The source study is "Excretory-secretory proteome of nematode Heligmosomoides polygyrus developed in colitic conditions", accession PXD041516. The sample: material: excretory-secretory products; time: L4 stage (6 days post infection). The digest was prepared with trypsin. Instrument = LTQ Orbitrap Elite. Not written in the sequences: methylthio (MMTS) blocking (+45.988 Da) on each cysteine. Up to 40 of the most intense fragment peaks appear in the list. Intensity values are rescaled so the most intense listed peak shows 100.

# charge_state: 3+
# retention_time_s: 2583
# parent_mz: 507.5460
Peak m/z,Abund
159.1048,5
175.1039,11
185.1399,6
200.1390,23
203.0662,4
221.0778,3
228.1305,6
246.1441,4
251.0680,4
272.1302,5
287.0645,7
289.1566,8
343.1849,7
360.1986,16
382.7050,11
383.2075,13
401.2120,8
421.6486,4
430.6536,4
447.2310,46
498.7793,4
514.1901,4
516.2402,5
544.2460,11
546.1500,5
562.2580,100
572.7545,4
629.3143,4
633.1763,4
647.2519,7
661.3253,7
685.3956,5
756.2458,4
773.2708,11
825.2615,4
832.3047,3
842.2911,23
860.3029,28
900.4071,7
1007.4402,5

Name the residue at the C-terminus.
Arginine, symbol R.

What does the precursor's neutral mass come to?
Evaluating 3 × (m/z − 1.00728) gives 1519.616 Da.

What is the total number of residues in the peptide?
Peptide length = 14 residues.

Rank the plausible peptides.
NICHGSDSVDSANR (99%)

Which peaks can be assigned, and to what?
360.20 → y3
447.23 → y4
562.26 → y5
661.33 → y6
1007.44 → y10
572.75 → y11(2+)
647.25 → y12(2+)
514.19 → b4
773.27 → b7
860.30 → b8
430.65 → b8(2+)
544.25 → y5-18
756.25 → b7-17
842.29 → b8-18
421.65 → b8-18(2+)
200.14 → a2
832.30 → a8
203.07 → int SD
287.06 → int CH

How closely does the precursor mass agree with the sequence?
The theoretical value, m/z 507.5454, yields a relative error of +1.2 ppm.

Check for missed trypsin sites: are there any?
Zero.

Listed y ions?
y3, y4, y5, y6, y10, y11 and y12.